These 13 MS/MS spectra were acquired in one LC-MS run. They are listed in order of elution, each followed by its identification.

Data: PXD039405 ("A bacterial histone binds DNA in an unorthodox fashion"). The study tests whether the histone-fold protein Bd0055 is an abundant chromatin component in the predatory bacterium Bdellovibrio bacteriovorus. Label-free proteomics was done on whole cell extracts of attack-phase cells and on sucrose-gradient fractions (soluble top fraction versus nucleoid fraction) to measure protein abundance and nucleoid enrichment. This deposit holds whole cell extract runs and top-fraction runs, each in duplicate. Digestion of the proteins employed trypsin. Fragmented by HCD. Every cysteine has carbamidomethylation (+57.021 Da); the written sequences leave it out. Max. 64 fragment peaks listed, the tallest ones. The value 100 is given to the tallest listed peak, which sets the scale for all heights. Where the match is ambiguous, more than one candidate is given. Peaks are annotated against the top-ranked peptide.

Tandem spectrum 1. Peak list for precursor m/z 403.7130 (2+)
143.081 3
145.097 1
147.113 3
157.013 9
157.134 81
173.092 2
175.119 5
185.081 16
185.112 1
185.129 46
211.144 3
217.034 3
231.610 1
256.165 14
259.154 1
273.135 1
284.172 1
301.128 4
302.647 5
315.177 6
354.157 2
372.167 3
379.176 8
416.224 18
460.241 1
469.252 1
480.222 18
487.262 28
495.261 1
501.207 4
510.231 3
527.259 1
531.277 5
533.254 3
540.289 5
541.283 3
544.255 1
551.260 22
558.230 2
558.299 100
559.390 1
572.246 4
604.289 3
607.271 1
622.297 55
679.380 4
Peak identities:
* 143.081 = internal AA
* 145.097 = internal AT-CO
* 157.134 = a2
* 173.092 = internal AT
* 175.119 = y1
* 185.129 = b2
* 231.610 = y4-H2O++
* 256.165 = b3
* 302.647 = y6-H2O++
* 315.177 = y3-CH4SO
* 379.176 = y3
* 416.224 = y4-CH4SO
* 480.222 = y4
* 487.262 = y5-CH4SO
* 533.254 = y5-H2O
* 551.260 = y5
* 558.299 = y6-CH4SO
* 604.289 = y6-H2O
* 622.297 = y6
Interpretation: ALAATGM[Oxidation]R
Certainty: firm
Other contenders: nothing close
Molecular formula: C32H59N11O11S
Bonds covered: 5 of 7
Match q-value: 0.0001
Measured neutral mass: 805.411 Da

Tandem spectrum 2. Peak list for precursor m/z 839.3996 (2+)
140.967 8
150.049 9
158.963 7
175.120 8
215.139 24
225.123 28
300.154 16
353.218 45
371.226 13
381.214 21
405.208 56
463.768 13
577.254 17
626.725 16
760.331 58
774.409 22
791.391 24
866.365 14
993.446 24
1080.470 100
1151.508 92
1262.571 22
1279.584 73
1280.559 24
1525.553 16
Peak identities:
* 175.120 = y1
* 215.139 = a2
* 225.123 = b2-H2O
* 300.154 = b3
* 381.214 = b4-H2O
* 405.208 = y3
* 577.254 = y5
* 791.391 = y7
* 993.446 = y9
* 1080.470 = y10
* 1151.508 = y11
* 1262.571 = y12-NH3
* 1279.584 = y12
Interpretation: ELGVQASSDTIGDTER
Certainty: firm
Other contenders: nothing close
Molecular formula: C67H112N20O30
Bonds covered: 9 of 15
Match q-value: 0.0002
Measured neutral mass: 1676.785 Da

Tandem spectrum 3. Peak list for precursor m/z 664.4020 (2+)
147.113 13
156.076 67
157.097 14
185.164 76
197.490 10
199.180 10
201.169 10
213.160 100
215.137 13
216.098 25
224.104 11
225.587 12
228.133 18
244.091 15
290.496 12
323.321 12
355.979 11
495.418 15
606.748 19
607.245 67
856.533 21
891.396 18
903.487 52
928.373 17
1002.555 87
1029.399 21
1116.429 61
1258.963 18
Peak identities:
* 147.113 = y1
* 185.164 = a2
* 213.160 = b2
* 903.487 = y8
* 1002.555 = y9
Interpretation: VLIVDDSAVIRK
Certainty: good
Other contenders: nothing close
Molecular formula: C59H106N16O18
Bonds covered: 4 of 11
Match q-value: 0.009
Measured neutral mass: 1326.789 Da

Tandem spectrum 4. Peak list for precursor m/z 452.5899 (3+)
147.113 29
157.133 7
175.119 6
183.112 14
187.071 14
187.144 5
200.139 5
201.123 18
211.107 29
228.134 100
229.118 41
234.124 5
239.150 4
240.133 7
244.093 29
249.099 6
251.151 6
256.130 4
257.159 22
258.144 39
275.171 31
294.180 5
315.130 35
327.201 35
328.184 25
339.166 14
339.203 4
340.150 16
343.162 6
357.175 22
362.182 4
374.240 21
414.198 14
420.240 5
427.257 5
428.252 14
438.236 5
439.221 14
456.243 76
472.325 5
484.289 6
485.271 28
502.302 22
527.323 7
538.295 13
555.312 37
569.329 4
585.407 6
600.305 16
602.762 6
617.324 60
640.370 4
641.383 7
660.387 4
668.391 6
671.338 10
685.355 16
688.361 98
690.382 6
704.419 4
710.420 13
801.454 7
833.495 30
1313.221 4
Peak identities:
* 147.113 = y1
* 187.071 = internal AD
* 200.139 = a2
* 201.123 = internal VE-CO
* 211.107 = b2-NH3
* 228.134 = b2
* 229.118 = internal VE
* 244.093 = internal DQ
* 257.159 = y2-H2O
* 258.144 = y2-NH3
* 275.171 = y2
* 315.130 = internal ADQ
* 327.201 = b3
* 328.184 = internal VEV
* 339.166 = internal QVE-H2O
* 343.162 = internal DQV
* 357.175 = internal QVE
* 374.240 = y3
* 414.198 = internal ADQV
* 428.252 = a4
* 438.236 = b4-H2O
* 439.221 = b4-NH3
* 456.243 = b4
* 484.289 = y4-H2O
* 485.271 = y4-NH3
* 502.302 = y4
* 555.312 = b5
* 600.305 = y5-NH3
* 617.324 = y5
* 668.391 = b6
* 671.338 = y6-NH3
* 688.361 = y6
* 801.454 = y7
Interpretation: VQVEVLADQVQK
Certainty: firm
Other contenders: nothing close
Molecular formula: C59H102N16O20
Bonds covered: 10 of 11
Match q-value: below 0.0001
Measured neutral mass: 1354.748 Da

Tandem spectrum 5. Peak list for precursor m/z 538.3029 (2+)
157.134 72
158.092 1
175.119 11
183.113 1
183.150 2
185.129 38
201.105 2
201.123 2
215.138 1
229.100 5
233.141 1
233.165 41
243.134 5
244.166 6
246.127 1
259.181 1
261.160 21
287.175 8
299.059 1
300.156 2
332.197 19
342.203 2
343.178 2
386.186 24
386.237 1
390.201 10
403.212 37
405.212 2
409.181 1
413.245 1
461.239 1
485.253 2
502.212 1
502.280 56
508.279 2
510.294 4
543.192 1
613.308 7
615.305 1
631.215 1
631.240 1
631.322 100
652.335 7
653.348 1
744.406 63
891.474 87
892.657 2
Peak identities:
* 157.134 = a2
* 158.092 = y1-NH3
* 175.119 = y1
* 185.129 = b2
* 201.105 = internal PM-CO
* 215.138 = internal LE-CO
* 229.100 = internal PM
* 233.165 = internal IF-CO
* 243.134 = internal LE
* 261.160 = internal IF
* 332.197 = b3
* 342.203 = internal LEV
* 386.186 = y3-NH3
* 390.201 = internal FLE
* 403.212 = y3
* 485.253 = y4-NH3
* 502.280 = y4
* 613.308 = y5-H2O
* 631.322 = y5
* 744.406 = y6
* 891.474 = y7
Interpretation: AIFLEVPMR
Certainty: firm
Other contenders: nothing close
Molecular formula: C50H82N12O12S
Bonds covered: 6 of 8
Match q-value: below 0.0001
Measured neutral mass: 1074.591 Da

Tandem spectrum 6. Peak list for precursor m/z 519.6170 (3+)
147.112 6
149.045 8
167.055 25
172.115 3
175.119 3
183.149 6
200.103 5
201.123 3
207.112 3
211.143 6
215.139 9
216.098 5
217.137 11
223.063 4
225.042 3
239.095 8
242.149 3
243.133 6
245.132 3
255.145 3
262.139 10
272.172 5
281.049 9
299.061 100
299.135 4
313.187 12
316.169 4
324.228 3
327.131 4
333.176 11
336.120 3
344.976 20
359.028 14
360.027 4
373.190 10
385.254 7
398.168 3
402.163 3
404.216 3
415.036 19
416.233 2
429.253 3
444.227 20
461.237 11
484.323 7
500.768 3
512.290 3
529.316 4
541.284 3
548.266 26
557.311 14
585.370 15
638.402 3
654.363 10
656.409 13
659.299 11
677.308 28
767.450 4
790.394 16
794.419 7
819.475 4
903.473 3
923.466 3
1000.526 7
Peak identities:
* 147.112 = y1
* 200.103 = internal GAA
* 216.098 = internal SGA
* 217.137 = a2
* 245.132 = b2
* 262.139 = y2
* 313.187 = internal LQA
* 324.228 = internal LPL
* 333.176 = y3
* 373.190 = b3
* 404.216 = y4
* 416.233 = a4
* 444.227 = b4
* 461.237 = y5
* 500.768 = y10++
* 529.316 = a5
* 548.266 = y6
* 557.311 = b5
* 654.363 = b6
* 659.299 = y7-H2O
* 677.308 = y7
* 767.450 = b7
* 790.394 = y8
* 903.473 = y9
* 1000.526 = y10
Interpretation: MLQALPLIESGAADK
Certainty: firm
Other contenders: nothing close
Molecular formula: C68H117N17O22S
Bonds covered: 13 of 14
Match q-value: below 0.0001
Measured neutral mass: 1555.829 Da

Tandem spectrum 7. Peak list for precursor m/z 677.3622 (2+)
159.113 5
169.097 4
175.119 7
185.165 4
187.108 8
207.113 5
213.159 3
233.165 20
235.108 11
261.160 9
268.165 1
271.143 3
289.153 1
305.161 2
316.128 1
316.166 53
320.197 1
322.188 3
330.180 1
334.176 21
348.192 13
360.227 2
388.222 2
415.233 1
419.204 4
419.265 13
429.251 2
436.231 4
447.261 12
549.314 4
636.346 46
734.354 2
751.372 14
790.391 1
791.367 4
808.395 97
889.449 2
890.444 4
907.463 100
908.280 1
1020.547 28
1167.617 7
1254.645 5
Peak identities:
* 159.113 = a2
* 169.097 = b2-H2O
* 175.119 = y1
* 185.165 = internal IV-CO
* 187.108 = b2
* 207.113 = internal SF-CO
* 213.159 = internal IV
* 233.165 = internal FI-CO
* 235.108 = internal SF
* 261.160 = internal FI
* 305.161 = y2-NH3
* 316.166 = b3-H2O
* 322.188 = y2
* 330.180 = internal SFI-H2O
* 334.176 = b3
* 348.192 = internal SFI
* 360.227 = internal FIV
* 419.204 = y3-NH3
* 419.265 = a4
* 429.251 = b4-H2O
* 436.231 = y3
* 447.261 = b4
* 549.314 = y4
* 636.346 = y5
* 734.354 = y6-NH3
* 751.372 = y6
* 790.391 = y7-H2O
* 791.367 = y7-NH3
* 808.395 = y7
* 889.449 = y8-H2O
* 890.444 = y8-NH3
* 907.463 = y8
* 1020.547 = y9
* 1167.617 = y10
* 1254.645 = y11
Interpretation: VSFIVGDSLNFR
Certainty: firm
Other contenders: nothing close
Molecular formula: C62H96N16O18
Bonds covered: 11 of 11
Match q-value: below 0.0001
Measured neutral mass: 1352.710 Da

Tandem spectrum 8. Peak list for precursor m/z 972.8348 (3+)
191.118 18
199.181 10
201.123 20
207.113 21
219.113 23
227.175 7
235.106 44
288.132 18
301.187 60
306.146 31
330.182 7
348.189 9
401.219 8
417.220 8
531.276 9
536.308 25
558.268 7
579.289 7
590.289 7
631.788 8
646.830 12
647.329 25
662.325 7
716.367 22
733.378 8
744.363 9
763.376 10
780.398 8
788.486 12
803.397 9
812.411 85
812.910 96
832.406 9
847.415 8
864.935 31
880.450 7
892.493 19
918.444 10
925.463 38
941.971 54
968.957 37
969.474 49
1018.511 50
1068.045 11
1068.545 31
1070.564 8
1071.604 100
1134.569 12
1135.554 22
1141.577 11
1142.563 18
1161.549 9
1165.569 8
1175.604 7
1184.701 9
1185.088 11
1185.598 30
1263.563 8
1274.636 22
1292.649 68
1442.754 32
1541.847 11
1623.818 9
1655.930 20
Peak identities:
* 207.113 = a2
* 235.106 = b2
* 330.182 = b3-H2O
* 348.189 = b3
* 536.308 = y10++
* 590.289 = b5
* 788.486 = y7
* 1071.604 = y10
* 1184.701 = y11
* 1442.754 = y13
* 1541.847 = y14
Interpretation: AYINQGESGENVLVEEIPADLVETAKK
Certainty: good
Other contenders: nothing close
Molecular formula: C127H206N32O46
Bonds covered: 8 of 26
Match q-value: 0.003
Measured neutral mass: 2915.483 Da

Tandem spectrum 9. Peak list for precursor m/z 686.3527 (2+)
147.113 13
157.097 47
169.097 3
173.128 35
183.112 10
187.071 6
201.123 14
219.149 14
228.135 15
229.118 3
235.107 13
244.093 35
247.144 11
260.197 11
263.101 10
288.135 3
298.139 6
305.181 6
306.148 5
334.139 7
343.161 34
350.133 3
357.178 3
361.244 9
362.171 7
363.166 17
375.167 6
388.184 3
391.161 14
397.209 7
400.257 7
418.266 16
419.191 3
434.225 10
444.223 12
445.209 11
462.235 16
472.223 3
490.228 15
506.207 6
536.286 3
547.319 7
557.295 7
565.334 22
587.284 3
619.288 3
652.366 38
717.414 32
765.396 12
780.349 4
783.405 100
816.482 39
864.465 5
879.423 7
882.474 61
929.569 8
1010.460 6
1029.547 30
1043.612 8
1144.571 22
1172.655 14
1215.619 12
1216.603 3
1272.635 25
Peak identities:
* 147.113 = y1
* 157.097 = b2
* 187.071 = internal AD
* 219.149 = internal FV-CO
* 228.135 = b3
* 235.107 = internal SF
* 244.093 = internal GAD
* 247.144 = internal FV
* 260.197 = y2
* 263.101 = internal DF
* 288.135 = internal FGT-H2O
* 306.148 = internal FGT
* 334.139 = internal ADF
* 343.161 = b4
* 361.244 = y3
* 362.171 = internal DFV
* 391.161 = internal GADF
* 400.257 = y4-H2O
* 418.266 = y4
* 462.235 = a5
* 472.223 = b5-H2O
* 490.228 = b5
* 547.319 = y5-H2O
* 565.334 = y5
* 652.366 = y6
* 765.396 = y7-H2O
* 783.405 = y7
* 864.465 = y8-H2O
* 882.474 = y8
* 1029.547 = y9
* 1144.571 = y10
* 1272.635 = y12
Interpretation: VGADFVMSFGTIK
Certainty: firm
Other contenders: nothing close
Molecular formula: C63H98N14O18S
Bonds covered: 12 of 12
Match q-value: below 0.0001
Measured neutral mass: 1370.691 Da
Probable co-eluting peptide: TVENIVGLIEGTK (2+, m/z 686.89): b2 201.123, y3 305.181, y4 434.225, b5 557.295, y7 717.414, y8 816.482, y9 929.569, y10 1043.612, y11 1172.655

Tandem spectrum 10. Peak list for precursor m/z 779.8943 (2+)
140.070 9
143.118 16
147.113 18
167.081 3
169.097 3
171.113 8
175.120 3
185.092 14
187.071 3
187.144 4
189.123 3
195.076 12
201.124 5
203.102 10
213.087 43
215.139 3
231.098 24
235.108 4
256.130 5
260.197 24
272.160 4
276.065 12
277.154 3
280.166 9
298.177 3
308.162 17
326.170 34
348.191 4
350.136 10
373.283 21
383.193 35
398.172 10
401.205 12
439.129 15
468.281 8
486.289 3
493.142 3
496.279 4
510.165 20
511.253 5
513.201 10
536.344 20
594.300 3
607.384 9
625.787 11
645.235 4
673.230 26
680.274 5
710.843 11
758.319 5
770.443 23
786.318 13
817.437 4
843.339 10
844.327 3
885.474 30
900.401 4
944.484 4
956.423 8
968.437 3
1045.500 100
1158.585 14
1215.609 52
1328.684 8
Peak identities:
* 143.118 = internal LG-CO
* 147.113 = y1
* 171.113 = internal LG
* 187.144 = internal TL-CO
* 203.102 = a2
* 213.087 = b2-H2O
* 215.139 = internal TL
* 231.098 = b2
* 235.108 = internal YA
* 260.197 = y2
* 272.160 = internal TLG
* 276.065 = internal CD
* 277.154 = internal YI
* 326.170 = b3-H2O
* 348.191 = internal AYI
* 350.136 = internal DYA
* 373.283 = y3
* 383.193 = b4-H2O
* 398.172 = internal YAY
* 401.205 = b4
* 439.129 = internal CDY
* 496.279 = b5-H2O
* 510.165 = internal CDYA
* 511.253 = internal YAYI
* 513.201 = internal DYAY
* 536.344 = y4
* 607.384 = y5
* 770.443 = y6
* 885.474 = y7
* 1045.500 = y8
* 1158.585 = y9
* 1215.609 = y10
* 1328.684 = y11
Interpretation: ETLGICDYAYILK
Certainty: firm
Other contenders: nothing close
Molecular formula: C71H111N15O22S
Bonds covered: 11 of 12
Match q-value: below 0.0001
Measured neutral mass: 1557.774 Da

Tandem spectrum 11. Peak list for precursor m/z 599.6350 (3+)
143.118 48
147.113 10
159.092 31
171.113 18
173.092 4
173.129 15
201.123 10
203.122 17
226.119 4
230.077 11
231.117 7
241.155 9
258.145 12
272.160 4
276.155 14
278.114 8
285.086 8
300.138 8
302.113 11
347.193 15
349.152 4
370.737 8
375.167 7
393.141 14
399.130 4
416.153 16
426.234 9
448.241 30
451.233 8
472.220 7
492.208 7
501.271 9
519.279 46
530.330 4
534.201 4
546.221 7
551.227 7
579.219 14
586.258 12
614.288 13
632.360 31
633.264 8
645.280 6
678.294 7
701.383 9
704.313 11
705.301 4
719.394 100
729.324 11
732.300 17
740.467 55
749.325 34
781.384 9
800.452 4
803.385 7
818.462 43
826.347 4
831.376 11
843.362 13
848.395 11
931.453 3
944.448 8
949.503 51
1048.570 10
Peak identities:
* 143.118 = a2
* 147.113 = y1
* 159.092 = immonium W
* 171.113 = b2
* 173.092 = internal AT
* 173.129 = internal SL-CO
* 201.123 = internal SL
* 203.122 = internal VM-CO
* 230.077 = internal DN
* 231.117 = internal VM
* 258.145 = y2-H2O
* 272.160 = internal SLA
* 276.155 = y2
* 278.114 = internal NY
* 302.113 = internal WD
* 347.193 = y3
* 393.141 = internal DNY
* 448.241 = y4
* 472.220 = b4
* 492.208 = internal DNYV
* 501.271 = y5-H2O
* 519.279 = y5
* 579.219 = internal WDNY
* 586.258 = b5
* 632.360 = y6
* 701.383 = y7-H2O
* 719.394 = y7
* 732.300 = b6-NH3
* 749.325 = b6
* 800.452 = y8-H2O
* 818.462 = y8
* 831.376 = b7-NH3
* 848.395 = b7
* 949.503 = y9
* 1048.570 = y10
Interpretation: AVWDNYVMVSLATAEK
Certainty: firm
Other contenders: nothing close
Molecular formula: C81H125N19O25S
Bonds covered: 13 of 15
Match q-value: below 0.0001
Measured neutral mass: 1795.883 Da

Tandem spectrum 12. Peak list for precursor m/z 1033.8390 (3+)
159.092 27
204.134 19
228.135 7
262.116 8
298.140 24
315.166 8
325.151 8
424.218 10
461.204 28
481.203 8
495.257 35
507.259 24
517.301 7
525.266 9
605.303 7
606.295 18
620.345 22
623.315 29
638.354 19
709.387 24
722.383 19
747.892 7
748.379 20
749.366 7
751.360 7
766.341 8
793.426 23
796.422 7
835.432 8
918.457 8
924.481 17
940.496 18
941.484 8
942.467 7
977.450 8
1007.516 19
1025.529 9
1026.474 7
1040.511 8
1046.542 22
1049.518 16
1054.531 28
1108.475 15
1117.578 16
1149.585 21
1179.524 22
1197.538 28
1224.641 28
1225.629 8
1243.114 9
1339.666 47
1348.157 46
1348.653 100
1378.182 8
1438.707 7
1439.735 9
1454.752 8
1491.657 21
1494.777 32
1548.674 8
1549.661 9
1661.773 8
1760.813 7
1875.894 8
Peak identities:
* 204.134 = y2
* 315.166 = y3-NH3
* 495.257 = y4
* 606.295 = y5-NH3
* 623.315 = y5
* 722.383 = y6
* 766.341 = b14-NH3++
* 793.426 = y7
* 796.422 = y15-NH3++
* 940.496 = y8
* 1054.531 = y9
* 1179.524 = b11-H2O
* 1197.538 = b11
* 1224.641 = y11
* 1339.666 = y12
* 1438.707 = y13
* 1491.657 = b13
* 1548.674 = b14
* 1661.773 = b15
* 1760.813 = b16
* 1875.894 = b17
Interpretation: GNGFATYRNTDFFGLVDGLNFAVQYQGK
Certainty: good
Other contenders: nothing close
Molecular formula: C142H203N37O42
Bonds covered: 13 of 27
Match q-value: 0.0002
Measured neutral mass: 3098.495 Da

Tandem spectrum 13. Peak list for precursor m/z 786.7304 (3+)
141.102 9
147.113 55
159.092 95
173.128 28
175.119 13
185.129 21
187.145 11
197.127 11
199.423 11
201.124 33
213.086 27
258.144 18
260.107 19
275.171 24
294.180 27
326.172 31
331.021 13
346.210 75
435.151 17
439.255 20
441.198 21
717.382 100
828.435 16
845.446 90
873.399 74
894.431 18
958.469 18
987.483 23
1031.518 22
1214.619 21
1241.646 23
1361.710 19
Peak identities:
* 147.113 = y1
* 159.092 = immonium W
* 213.086 = internal PD
* 258.144 = y2-NH3
* 275.171 = y2
* 326.172 = b3
* 346.210 = y3
* 435.151 = internal DGFD
* 439.255 = b4
* 441.198 = internal PDLD
* 717.382 = y7
* 845.446 = y8
* 873.399 = b8
* 894.431 = y16-NH3++
* 1031.518 = y9
Interpretation: LPDLDGFDLLNNWQSNAVAQK
Certainty: good
Other contenders: nothing close
Molecular formula: C105H160N28O34
Bonds covered: 9 of 20
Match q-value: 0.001
Measured neutral mass: 2357.169 Da